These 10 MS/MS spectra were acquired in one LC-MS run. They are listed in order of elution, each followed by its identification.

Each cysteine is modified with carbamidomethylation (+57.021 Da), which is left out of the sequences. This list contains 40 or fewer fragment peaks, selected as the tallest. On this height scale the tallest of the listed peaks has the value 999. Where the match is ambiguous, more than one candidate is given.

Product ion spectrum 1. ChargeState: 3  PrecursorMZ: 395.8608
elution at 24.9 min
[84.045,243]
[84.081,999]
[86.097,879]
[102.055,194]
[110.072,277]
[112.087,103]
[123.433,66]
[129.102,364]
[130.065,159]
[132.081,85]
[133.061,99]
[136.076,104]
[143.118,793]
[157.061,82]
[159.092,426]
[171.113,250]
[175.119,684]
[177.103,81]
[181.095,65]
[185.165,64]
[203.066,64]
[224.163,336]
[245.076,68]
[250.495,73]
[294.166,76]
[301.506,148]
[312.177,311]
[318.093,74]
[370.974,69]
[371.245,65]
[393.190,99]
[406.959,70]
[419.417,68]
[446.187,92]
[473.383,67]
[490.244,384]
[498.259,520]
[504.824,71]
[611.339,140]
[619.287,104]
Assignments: y1 at 175.119 | y2 at 312.177 | y3 at 498.259 | y4 at 611.339 | b4 at 446.187 | y2-H2O at 294.166 | internal-SDD at 318.093 | imm(E-H2O) at 84.045 | imm(K-NH3) at 84.081 | imm(L/I) at 86.097 | imm(E) at 102.055 | imm(H) at 110.072 | imm(R-NH3) at 112.087 | imm(W) at 159.092
Candidates: {"KSDDELWHR": 0.99}
Mods: none | Molecular formula: C51H76N16O17 | Calculated monoisotopic mass: 1184.5574 Da | Bonds covered: 5 of 8

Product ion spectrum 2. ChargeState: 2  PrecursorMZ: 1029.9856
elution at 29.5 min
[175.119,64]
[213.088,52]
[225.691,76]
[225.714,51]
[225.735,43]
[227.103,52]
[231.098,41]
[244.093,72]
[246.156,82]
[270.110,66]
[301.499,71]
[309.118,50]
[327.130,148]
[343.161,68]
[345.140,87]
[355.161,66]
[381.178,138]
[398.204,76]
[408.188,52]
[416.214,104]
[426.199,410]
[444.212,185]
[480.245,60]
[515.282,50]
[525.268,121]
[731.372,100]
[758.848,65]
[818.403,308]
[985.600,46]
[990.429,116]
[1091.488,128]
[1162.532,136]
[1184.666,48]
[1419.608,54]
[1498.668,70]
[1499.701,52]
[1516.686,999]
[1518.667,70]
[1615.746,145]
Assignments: y1 at 175.119 | y2 at 246.156 | y7 at 731.372 | y8 at 818.403 | y11 at 1091.488 | y12 at 1162.532 | y15 at 1516.686 | y15++ at 758.848 | y16 at 1615.746 | b3 at 244.093 | b4 at 345.140 | b5 at 444.212 | y15-H2O at 1498.668 | b4-H2O at 327.130 | b5-H2O at 426.199 | b6-H2O at 525.268 | a5 at 416.214 | internal-ET-H2O at 213.088 | internal-PE at 227.103 | internal-ET at 231.098 | internal-SPSA at 343.161 | internal-PEQ at 355.161
Candidates: {"GGETVVPEQATGDSPSATEAR": 0.99}
Mods: none | Molecular formula: C83H135N25O36 | Calculated monoisotopic mass: 2057.9502 Da | Bonds covered: 10 of 20

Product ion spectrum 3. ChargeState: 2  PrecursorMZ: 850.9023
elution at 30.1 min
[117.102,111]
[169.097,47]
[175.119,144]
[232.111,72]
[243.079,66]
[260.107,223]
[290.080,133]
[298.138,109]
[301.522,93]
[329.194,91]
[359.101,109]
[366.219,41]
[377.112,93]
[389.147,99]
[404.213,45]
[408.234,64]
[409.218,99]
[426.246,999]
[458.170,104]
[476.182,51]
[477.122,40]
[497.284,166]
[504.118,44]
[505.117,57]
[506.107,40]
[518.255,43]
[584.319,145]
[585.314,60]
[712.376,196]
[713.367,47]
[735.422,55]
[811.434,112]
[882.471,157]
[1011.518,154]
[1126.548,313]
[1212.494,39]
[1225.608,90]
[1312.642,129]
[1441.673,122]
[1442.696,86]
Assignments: y1 at 175.119 | y3 at 329.194 | y4 at 426.246 | y5 at 497.284 | y6 at 584.319 | y7 at 712.376 | y8 at 811.434 | y9 at 882.471 | y10 at 1011.518 | y11 at 1126.548 | y12 at 1225.608 | y13 at 1312.642 | y14 at 1441.673 | b2 at 260.107 | b3 at 389.147 | b4 at 476.182 | y4-H2O at 408.234 | y4-NH3 at 409.218 | b4-H2O at 458.170 | a2 at 232.111 | internal-AP at 169.097 | internal-CE at 290.080 | internal-CES-H2O at 359.101 | internal-CES at 377.112
Candidates: {"VCESVDEAVQSAPPGR": 0.99}
Mods: only the fixed ones | Molecular formula: C69H113N21O27S | Calculated monoisotopic mass: 1699.7835 Da | Bonds covered: 13 of 15

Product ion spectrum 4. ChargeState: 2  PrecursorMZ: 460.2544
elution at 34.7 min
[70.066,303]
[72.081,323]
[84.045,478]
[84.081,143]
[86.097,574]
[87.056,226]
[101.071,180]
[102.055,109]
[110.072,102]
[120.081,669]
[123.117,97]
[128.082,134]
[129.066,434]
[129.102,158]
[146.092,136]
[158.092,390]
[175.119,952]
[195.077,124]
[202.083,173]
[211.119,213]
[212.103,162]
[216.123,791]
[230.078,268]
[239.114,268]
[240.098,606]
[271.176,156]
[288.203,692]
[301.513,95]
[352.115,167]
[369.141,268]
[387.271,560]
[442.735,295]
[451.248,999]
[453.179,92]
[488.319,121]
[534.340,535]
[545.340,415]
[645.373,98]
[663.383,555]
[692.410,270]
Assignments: y1 at 175.119 | y2 at 288.203 | y3 at 387.271 | y4 at 534.340 | y5 at 663.383 | y1-NH3 at 158.092 | y2-NH3 at 271.176 | y5-H2O at 645.373 | b2-H2O at 239.114 | b2-NH3 at 240.098 | b3-NH3 at 369.141 | a1 at 101.071 | precursor-H2O++ at 451.248 | imm(V) at 72.081 | imm(E-H2O) at 84.045 | imm(L/I) at 86.097 | imm(E) at 102.055 | imm(F) at 120.081
Candidates: {"QQEFVLR": 0.99}
Mods: none | Molecular formula: C41H66N12O12 | Calculated monoisotopic mass: 918.4923 Da | Bonds covered: 5 of 6

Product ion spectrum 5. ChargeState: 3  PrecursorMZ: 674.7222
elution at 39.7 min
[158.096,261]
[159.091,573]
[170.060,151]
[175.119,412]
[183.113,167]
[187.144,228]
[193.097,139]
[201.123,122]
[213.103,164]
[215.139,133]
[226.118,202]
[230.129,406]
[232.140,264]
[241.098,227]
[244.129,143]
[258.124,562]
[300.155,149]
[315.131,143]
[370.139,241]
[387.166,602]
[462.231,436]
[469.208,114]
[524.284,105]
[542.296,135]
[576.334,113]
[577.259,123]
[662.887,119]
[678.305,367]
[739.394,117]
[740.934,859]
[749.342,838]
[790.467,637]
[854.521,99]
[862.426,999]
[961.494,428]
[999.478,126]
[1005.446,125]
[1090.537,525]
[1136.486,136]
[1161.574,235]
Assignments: y1 at 175.119 | y7 at 854.521 | y12++ at 662.887 | y14++ at 740.934 | y15++ at 790.467 | b4 at 315.131 | b6 at 542.296 | b6-H2O at 524.284 | internal-TAA-H2O at 226.118 | internal-TAA at 244.129
Candidates: {"AGADKVGVNTAAIARPELIR": 0.90}
Mods: none | Molecular formula: C87H152N28O27 | Calculated monoisotopic mass: 2021.1382 Da | Bonds covered: 6 of 19
Apparently also in the isolation window: WAEVLATDTEGR [z=2] - y2 at 232.140 | b2 at 258.124 | b3 at 387.166 | y4 at 462.231 | y5 at 577.259 | y6 at 678.305 | y7 at 749.342 | y8 at 862.426 | y9 at 961.494 | y10 at 1090.537 | y11 at 1161.574

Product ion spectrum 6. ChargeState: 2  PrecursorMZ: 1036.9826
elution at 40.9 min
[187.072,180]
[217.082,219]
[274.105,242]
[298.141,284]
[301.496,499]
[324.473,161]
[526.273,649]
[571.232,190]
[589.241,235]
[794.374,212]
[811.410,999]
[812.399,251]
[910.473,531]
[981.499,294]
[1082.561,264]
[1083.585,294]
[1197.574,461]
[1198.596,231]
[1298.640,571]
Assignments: y5 at 526.273 | y8 at 811.410 | y9 at 910.473 | y10 at 981.499 | y11 at 1082.561 | y12 at 1197.574 | y13 at 1298.640 | b2 at 217.082 | b6 at 589.241 | y8-NH3 at 794.374 | b3-H2O at 298.141 | b6-H2O at 571.232 | internal-GE at 187.072 | internal-SGE at 274.105
Candidates: {"DTVSGEWTDTAVGLDGNHAK": 0.90}
Mods: none | Molecular formula: C87H133N25O34 | Calculated monoisotopic mass: 2071.9447 Da | Bonds covered: 9 of 19

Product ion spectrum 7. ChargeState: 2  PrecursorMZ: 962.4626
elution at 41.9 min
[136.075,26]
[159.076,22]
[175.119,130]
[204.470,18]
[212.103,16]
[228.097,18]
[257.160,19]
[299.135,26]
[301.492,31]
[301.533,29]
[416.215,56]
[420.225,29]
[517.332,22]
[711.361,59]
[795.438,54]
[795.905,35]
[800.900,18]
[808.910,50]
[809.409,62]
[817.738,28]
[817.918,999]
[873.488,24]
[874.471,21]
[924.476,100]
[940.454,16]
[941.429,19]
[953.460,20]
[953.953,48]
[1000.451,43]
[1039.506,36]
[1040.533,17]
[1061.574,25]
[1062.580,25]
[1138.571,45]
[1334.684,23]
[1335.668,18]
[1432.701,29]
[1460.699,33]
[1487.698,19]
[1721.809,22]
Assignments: y1 at 175.119 | y7 at 795.438 | y8 at 924.476 | y9 at 1039.506 | y10 at 1138.571 | y14++ at 817.918 | b9 at 1000.451 | y2-NH3 at 257.160 | y3-NH3 at 420.225 | y12-NH3 at 1334.684 | y14-H2O++ at 808.910 | y14-NH3++ at 809.409 | precursor-H2O++ at 953.460 | precursor-NH3++ at 953.953 | internal-TG at 159.076 | internal-PWGRVD at 711.361 | imm(Y) at 136.075
Candidates: {"SSDPWGRVDETGTVYVR": 0.90}
Mods: none | Molecular formula: C83H126N24O29 | Calculated monoisotopic mass: 1922.9123 Da | Bonds covered: 6 of 16

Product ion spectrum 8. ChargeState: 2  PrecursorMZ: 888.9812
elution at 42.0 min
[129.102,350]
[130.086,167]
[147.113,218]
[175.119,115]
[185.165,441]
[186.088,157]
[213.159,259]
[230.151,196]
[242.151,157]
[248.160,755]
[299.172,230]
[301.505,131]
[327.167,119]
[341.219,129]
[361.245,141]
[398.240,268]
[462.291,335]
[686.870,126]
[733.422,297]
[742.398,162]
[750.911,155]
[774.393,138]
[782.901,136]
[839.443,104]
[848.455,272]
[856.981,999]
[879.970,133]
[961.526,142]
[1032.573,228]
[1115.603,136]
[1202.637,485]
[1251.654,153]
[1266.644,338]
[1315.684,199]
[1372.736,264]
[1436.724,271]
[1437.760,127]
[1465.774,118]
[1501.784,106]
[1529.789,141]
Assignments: y1 at 147.113 | y2 at 248.160 | y3 at 361.245 | y4 at 462.291 | y6 at 733.422 | y7 at 848.455 | y8 at 961.526 | y9 at 1032.573 | y11 at 1266.644 | y13 at 1436.724 | y14++ at 782.901 | y15++ at 839.443 | b2 at 213.159 | b3 at 341.219 | b4 at 398.240 | b12 at 1315.684 | b14 at 1529.789 | y1-H2O at 129.102 | y1-NH3 at 130.086 | y2-H2O at 230.151 | y10-CH4SO at 1115.603 | y11-CH4SO at 1202.637 | y13-CH4SO at 1372.736 | y14-NH3++ at 774.393 | a2 at 185.165 | precursor-CH4SO++ at 856.981 | precursor-H2O++ at 879.970 | internal-QG at 186.088 | internal-LQ at 242.151 | internal-LQG at 299.172
Candidates: {"VLQGLSM[+15.9949]AIDRDTITK": 0.99}
Mods: oxidation on M7 | Molecular formula: C75H133N21O26S | Calculated monoisotopic mass: 1775.9451 Da | Bonds covered: 13 of 15

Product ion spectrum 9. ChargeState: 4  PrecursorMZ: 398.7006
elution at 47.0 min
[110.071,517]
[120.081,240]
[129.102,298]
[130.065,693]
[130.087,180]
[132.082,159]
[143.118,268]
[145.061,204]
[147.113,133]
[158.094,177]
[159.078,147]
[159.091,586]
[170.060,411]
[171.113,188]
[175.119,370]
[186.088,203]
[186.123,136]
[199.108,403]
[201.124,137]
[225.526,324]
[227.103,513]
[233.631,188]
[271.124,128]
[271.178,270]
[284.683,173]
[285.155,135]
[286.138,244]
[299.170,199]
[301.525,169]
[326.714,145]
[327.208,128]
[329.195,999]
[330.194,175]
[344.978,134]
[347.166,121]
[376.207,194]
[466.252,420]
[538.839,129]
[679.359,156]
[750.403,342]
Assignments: y1 at 175.119 | y3 at 329.195 | y4 at 466.252 | y4++ at 233.631 | y6 at 679.359 | y7 at 750.403 | b2 at 145.061 | y1-NH3 at 158.094 | internal-VAN at 285.155 | imm(H) at 110.071 | imm(W) at 159.091
Candidates: {"GSPEWWVANVHPGR": 0.90}
Mods: none | Molecular formula: C73H102N22O19 | Calculated monoisotopic mass: 1590.7692 Da | Bonds covered: 6 of 13

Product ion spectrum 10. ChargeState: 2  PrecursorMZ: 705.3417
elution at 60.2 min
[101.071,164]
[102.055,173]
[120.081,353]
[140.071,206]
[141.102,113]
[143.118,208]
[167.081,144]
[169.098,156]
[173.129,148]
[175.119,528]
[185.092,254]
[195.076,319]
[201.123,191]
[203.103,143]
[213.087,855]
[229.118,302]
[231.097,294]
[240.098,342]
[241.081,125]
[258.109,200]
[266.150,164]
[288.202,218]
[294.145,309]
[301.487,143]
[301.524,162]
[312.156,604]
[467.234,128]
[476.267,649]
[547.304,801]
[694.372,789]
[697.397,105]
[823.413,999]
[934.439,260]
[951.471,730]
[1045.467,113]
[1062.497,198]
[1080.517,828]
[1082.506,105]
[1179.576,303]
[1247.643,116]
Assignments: y1 at 175.119 | y2 at 288.202 | y4 at 476.267 | y5 at 547.304 | y6 at 694.372 | y7 at 823.413 | y8 at 951.471 | y9 at 1080.517 | y10 at 1179.576 | b2 at 231.097 | y8-NH3 at 934.439 | y8-H2O++ at 467.234 | y9-H2O at 1062.497 | b2-H2O at 213.087 | b3-H2O at 312.156 | a1 at 102.055 | a2 at 203.103 | internal-TV-CO at 173.129 | internal-TV at 201.123 | internal-VE at 229.118 | internal-EQ-H2O at 240.098 | internal-EQ at 258.109 | imm(Q) at 101.071 | imm(F) at 120.081
Candidates: {"ETVEQEFAGMLR": 0.99}
Mods: none | Molecular formula: C60H96N16O21S | Calculated monoisotopic mass: 1408.6657 Da | Bonds covered: 9 of 11

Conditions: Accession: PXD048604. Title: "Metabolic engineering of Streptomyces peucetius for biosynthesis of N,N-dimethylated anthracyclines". The sample under study is from Streptomyces peucetius subsp. caesius. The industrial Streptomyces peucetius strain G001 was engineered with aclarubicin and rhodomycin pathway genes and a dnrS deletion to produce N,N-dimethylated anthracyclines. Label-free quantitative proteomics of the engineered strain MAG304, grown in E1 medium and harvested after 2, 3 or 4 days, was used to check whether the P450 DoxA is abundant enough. Protease: trypsin. Acquisition: HCD on Q Exactive HF.